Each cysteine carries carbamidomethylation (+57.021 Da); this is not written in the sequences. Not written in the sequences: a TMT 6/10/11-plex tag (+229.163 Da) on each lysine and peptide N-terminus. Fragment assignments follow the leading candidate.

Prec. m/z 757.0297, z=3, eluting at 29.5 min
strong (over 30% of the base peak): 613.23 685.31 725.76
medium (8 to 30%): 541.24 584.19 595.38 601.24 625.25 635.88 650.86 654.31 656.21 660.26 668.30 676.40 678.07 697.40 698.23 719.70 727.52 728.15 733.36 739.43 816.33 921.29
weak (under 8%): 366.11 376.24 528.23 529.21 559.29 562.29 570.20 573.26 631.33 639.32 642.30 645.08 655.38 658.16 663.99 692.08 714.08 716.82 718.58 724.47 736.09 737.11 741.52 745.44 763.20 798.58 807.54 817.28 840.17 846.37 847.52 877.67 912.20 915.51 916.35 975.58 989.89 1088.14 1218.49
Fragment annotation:
b10++	678.07
b17+++	660.26
y14++ or b11++	727.52
y6-H2O	656.21
y8	816.33
b3-H2O	541.24
b16++	921.29
y11++	584.19
y8 13C	817.28
b3	559.29
y7	745.44
y9	915.51
b15++	877.67
y5	573.26
Sequence: ITDQEASENHVAATGSHLC
Estimated probability: 99%
Modifications: only the fixed ones
Molecular formula: C90[13C]4H150N27[15N]O35S
Theoretical neutral mass: 2268.0644 Da
Precursor error: +1.3 ppm
Matched intensity: 20%
Cleavages seen: 9 of 18
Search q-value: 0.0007
Protein match: Ribonucleases P/MRP protein subunit POP1 (POP1, Q99575)
Location: 786-804
Organism: Homo sapiens
Cleavage: one end was not made by the enzyme
Order not shown by the fragments: I1-D3, Q4-E8, N9-H10, A13-T14, L18-C19

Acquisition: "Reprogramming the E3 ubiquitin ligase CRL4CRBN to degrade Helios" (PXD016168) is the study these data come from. The sample was obtained from Homo sapiens. Recorded for this sample: run type: fraction series; strain: Jurkat; material: cells; health: T-cell acute lymphoblastic leukemia cell line; time: 4 hours; tmt channels: vehicle (DMSO) x3, ALV1 1 µM, ALV2 1 µM; fraction: 6. Digestion was done with trypsin. Spectra from Orbitrap Fusion Lumos, fragmentation method CID. Fragment m/z values are accurate only to about 0.5.